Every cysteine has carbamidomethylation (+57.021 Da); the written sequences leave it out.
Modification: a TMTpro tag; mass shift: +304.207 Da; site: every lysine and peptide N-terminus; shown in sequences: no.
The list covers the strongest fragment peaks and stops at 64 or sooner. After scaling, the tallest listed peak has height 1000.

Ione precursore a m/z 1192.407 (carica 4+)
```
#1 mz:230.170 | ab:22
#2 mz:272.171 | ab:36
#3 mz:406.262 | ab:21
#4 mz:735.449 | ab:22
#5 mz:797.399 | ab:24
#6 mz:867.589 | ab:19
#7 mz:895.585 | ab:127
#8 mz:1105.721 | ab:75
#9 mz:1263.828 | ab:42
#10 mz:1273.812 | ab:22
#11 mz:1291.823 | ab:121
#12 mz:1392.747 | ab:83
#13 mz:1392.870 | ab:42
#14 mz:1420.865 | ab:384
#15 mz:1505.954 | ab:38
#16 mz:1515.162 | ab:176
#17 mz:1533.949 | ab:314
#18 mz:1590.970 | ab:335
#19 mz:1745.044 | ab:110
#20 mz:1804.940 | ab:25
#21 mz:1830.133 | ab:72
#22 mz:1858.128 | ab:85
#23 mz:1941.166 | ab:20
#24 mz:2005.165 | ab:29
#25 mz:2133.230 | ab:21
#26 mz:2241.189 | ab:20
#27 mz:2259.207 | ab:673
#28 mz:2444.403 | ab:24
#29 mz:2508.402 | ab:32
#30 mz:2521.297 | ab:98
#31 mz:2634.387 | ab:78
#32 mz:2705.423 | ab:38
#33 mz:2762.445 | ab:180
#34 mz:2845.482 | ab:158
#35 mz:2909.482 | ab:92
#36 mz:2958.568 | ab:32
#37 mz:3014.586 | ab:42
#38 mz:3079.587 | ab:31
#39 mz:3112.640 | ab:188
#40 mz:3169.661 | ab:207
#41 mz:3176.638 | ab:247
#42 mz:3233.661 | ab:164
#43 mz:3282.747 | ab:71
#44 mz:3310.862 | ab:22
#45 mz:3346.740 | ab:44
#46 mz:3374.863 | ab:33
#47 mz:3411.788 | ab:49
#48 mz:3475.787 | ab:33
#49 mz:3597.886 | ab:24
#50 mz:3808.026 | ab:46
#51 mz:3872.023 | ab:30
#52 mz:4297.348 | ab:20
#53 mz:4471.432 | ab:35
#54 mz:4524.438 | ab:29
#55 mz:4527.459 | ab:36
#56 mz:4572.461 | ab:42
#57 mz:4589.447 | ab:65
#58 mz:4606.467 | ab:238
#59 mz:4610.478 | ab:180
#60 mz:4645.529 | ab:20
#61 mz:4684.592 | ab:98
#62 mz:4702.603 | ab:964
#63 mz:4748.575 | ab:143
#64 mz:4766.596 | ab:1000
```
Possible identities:
1) TGKPLSVELGPGIM[Oxidation]GAIFDGIQRPLSDISSQTQSIYIPR - 0.90
Mods: oxidation on M14; Molecular formula: C200[13C]14H351N51[15N]4O64S; Taxon: Rattus norvegicus; Observed mass: 4765.599 Da; Order taken from the database: G2-K3, P4-L5, S6-V7, F18-D19, G20-R23, P24-D27, I28-I37, P38-R39
Fragment matches:
```
#1 mz:230.170 | ab:22 | ion:n/a
#2 mz:272.171 | ab:36 | ion:y2
#3 mz:406.262 | ab:21 | ion:b1
#4 mz:735.449 | ab:22 | ion:n/a
#5 mz:797.399 | ab:24 | ion:n/a
#6 mz:867.589 | ab:19 | ion:a3
#7 mz:895.585 | ab:127 | ion:b3
#8 mz:1105.721 | ab:75 | ion:b5
#9 mz:1263.828 | ab:42 | ion:a7
#10 mz:1273.812 | ab:22 | ion:b7-H2O
#11 mz:1291.823 | ab:121 | ion:b7
#12 mz:1392.747 | ab:83 | ion:y12
#13 mz:1392.870 | ab:42 | ion:a8
#14 mz:1420.865 | ab:384 | ion:b8
#15 mz:1505.954 | ab:38 | ion:a9
#16 mz:1515.162 | ab:176 | ion:n/a
#17 mz:1533.949 | ab:314 | ion:b9
#18 mz:1590.970 | ab:335 | ion:b10
#19 mz:1745.044 | ab:110 | ion:b12
#20 mz:1804.940 | ab:25 | ion:y16
#21 mz:1830.133 | ab:72 | ion:a13
#22 mz:1858.128 | ab:85 | ion:b13
#23 mz:1941.166 | ab:20 | ion:b14-CH4SO
#24 mz:2005.165 | ab:29 | ion:b14
#25 mz:2133.230 | ab:21 | ion:b16
#26 mz:2241.189 | ab:20 | ion:y20-H2O
#27 mz:2259.207 | ab:673 | ion:y20
#28 mz:2444.403 | ab:24 | ion:b19-CH4SO
#29 mz:2508.402 | ab:32 | ion:b19
#30 mz:2521.297 | ab:98 | ion:y22
#31 mz:2634.387 | ab:78 | ion:y23
#32 mz:2705.423 | ab:38 | ion:y24
#33 mz:2762.445 | ab:180 | ion:y25
#34 mz:2845.482 | ab:158 | ion:y26-CH4SO
#35 mz:2909.482 | ab:92 | ion:y26
#36 mz:2958.568 | ab:32 | ion:y27-CH4SO
#37 mz:3014.586 | ab:42 | ion:n/a
#38 mz:3079.587 | ab:31 | ion:y28
#39 mz:3112.640 | ab:188 | ion:y29-CH4SO
#40 mz:3169.661 | ab:207 | ion:y30-CH4SO
#41 mz:3176.638 | ab:247 | ion:y29
#42 mz:3233.661 | ab:164 | ion:y30
#43 mz:3282.747 | ab:71 | ion:y31-CH4SO
#44 mz:3310.862 | ab:22 | ion:b27-CH4SO
#45 mz:3346.740 | ab:44 | ion:y31
#46 mz:3374.863 | ab:33 | ion:b27
#47 mz:3411.788 | ab:49 | ion:y32-CH4SO
#48 mz:3475.787 | ab:33 | ion:y32
#49 mz:3597.886 | ab:24 | ion:y34-CH4SO
#50 mz:3808.026 | ab:46 | ion:y36-CH4SO
#51 mz:3872.023 | ab:30 | ion:y36
#52 mz:4297.348 | ab:20 | ion:y38-CH4SO
#53 mz:4471.432 | ab:35 | ion:n/a
#54 mz:4524.438 | ab:29 | ion:n/a
#55 mz:4527.459 | ab:36 | ion:n/a
#56 mz:4572.461 | ab:42 | ion:n/a
#57 mz:4589.447 | ab:65 | ion:n/a
#58 mz:4606.467 | ab:238 | ion:n/a
#59 mz:4610.478 | ab:180 | ion:n/a
#60 mz:4645.529 | ab:20 | ion:n/a
#61 mz:4684.592 | ab:98 | ion:n/a
#62 mz:4702.603 | ab:964 | ion:n/a
#63 mz:4748.575 | ab:143 | ion:n/a
#64 mz:4766.596 | ab:1000 | ion:p
```

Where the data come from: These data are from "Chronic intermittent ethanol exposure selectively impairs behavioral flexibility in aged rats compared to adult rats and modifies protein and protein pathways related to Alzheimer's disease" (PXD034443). This one is from Rattus norvegicus. The sample: material: hippocampus; time: aged (70 weeks old at start); tmt mix: ethanol gavage and water gavage rats; fraction: 15. Enzymatic digestion was performed using trypsin. Data acquired on Q Exactive HF.